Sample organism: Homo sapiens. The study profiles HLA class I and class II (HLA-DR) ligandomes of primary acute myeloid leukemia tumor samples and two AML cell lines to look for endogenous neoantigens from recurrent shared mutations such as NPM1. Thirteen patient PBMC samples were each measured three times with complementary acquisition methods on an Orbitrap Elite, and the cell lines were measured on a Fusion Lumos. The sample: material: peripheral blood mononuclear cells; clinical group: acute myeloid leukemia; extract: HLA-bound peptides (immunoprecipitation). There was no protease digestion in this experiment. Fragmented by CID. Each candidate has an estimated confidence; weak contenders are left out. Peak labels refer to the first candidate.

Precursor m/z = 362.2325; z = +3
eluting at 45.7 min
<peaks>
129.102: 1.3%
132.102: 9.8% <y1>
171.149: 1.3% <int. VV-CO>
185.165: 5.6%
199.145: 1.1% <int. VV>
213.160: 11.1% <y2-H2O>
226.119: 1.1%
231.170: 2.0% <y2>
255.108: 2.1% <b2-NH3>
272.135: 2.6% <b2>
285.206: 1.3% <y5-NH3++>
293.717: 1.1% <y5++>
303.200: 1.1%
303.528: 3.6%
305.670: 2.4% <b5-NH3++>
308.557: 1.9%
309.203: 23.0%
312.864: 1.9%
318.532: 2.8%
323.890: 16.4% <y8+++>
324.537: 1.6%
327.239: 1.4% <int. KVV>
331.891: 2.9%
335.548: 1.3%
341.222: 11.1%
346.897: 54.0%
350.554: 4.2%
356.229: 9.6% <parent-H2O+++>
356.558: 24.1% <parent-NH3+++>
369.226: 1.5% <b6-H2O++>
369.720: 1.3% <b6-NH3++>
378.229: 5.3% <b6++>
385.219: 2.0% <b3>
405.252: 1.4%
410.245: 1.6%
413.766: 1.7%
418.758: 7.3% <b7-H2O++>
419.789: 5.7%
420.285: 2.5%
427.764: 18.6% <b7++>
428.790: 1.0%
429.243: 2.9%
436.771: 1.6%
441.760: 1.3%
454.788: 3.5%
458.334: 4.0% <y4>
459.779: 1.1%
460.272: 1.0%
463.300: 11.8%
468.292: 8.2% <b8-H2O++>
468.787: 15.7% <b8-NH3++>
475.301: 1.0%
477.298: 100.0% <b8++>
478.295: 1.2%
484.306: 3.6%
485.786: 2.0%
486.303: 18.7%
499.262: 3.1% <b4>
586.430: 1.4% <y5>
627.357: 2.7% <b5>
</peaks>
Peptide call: DRLNKKVVL, probability 0.99
Calculated monoisotopic mass: 1083.6764 Da
Precursor error: -0.7 ppm
Backbone bonds with an ion: 8 of 8
Protein: U5 small nuclear ribonucleoprotein 200 kDa helicase (SNRNP200, O75643)
Measured neutral mass: 1083.676 Da
Residues the ladder does not order: none